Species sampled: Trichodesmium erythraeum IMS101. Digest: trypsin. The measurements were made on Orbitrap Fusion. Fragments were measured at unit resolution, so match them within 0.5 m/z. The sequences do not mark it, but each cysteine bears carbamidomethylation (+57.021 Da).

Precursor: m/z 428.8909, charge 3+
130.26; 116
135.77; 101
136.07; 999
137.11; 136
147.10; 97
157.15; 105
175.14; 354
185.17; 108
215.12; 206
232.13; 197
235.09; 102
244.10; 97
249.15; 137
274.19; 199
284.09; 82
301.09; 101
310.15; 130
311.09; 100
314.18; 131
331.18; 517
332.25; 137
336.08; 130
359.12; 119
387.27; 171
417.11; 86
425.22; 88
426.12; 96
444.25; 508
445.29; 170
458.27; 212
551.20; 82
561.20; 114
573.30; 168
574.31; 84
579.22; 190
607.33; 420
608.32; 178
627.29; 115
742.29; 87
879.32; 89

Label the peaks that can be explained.
- 136.07: Imm-Y
- 175.14: y(1)
- 215.12: y(2)-NH3
- 232.13: y(2)
- 244.10: b(2)
- 314.18: y(3)-NH3
- 331.18: y(3) or a(3)
- 359.12: b(3)
- 444.25: y(4)
- 445.29: y(4) 13C
- 561.20: b(5)-H2O
- 579.22: b(5)
- 607.33: y(5)
- 608.32: y(5) 13C

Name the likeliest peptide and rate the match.
DKDGYVYLVGR - almost certain

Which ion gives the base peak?
The peak at m/z 136.07 is the ion Imm-Y, which here means the immonium ion of tyrosine.